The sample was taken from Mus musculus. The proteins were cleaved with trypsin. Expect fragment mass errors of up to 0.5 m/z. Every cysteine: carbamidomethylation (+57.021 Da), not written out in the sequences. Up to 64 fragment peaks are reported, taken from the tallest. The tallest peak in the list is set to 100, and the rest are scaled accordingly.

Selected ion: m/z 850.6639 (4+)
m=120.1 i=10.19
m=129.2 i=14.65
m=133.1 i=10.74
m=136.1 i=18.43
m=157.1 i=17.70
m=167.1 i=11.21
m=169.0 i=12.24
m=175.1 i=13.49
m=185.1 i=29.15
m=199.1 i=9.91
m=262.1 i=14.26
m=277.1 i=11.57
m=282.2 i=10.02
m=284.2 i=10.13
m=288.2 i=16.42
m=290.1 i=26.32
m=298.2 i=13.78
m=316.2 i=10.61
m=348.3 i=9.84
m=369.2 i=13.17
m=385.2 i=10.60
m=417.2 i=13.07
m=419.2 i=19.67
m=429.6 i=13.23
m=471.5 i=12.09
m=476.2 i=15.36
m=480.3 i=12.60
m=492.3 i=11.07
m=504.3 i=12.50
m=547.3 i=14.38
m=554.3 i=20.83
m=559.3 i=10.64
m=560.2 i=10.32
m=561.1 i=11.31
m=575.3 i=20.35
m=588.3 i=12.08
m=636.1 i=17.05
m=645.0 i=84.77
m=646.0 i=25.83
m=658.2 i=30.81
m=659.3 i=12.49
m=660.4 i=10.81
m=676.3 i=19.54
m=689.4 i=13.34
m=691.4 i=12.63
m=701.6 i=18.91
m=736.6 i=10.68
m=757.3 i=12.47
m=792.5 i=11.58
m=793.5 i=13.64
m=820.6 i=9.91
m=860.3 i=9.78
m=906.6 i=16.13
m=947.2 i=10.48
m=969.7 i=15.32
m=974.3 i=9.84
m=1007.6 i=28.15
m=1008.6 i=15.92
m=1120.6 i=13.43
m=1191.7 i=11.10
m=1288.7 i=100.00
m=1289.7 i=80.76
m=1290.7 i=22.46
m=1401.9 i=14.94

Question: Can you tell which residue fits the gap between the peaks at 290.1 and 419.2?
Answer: The peaks are 129.1 apart, matching glutamate (E) with residue mass 129.0.

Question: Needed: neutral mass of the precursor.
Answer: 3398.626 Da = 4 × (m/z − 1.00728).

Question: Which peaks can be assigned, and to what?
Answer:
a1	133.1
imm Y	136.1
y1	175.1
a2	262.1
y2	288.2
b2	290.1
y3	417.2
b3	419.2
b4	476.2
y8^2	504.3
a5	547.3
y4	554.3
y9^2	561.1
b5	575.3
y11^2	645.0
b6-18	658.2
b6-18 M+1	659.3
b6	676.3
y5	691.4
y12^2	701.6
b7-18	757.3
y6	792.5
y14^2	793.5
y7	906.6
y17^2	947.2
y8	1007.6
y8 M+1	1008.6
y10	1191.7
y11	1288.7
y11 M+1	1289.7
y12	1401.9

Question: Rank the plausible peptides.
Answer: CEEGVTVTTPSMSGAGSYLALPALTNTHHELR, 99%

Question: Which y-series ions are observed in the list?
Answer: y1, y2, y3, y4, y5, y6, y7, y8, y9, y10, y11, y12, y14 and y17.

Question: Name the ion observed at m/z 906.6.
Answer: Ion: y7. m/z: 906.6. Corresponds to the last 7 residues (NTHHELR), charge 1+.

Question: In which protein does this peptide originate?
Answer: Basement membrane-specific heparan sulfate proteoglycan core protein (Hspg2, Q05793), residues 3238 to 3269.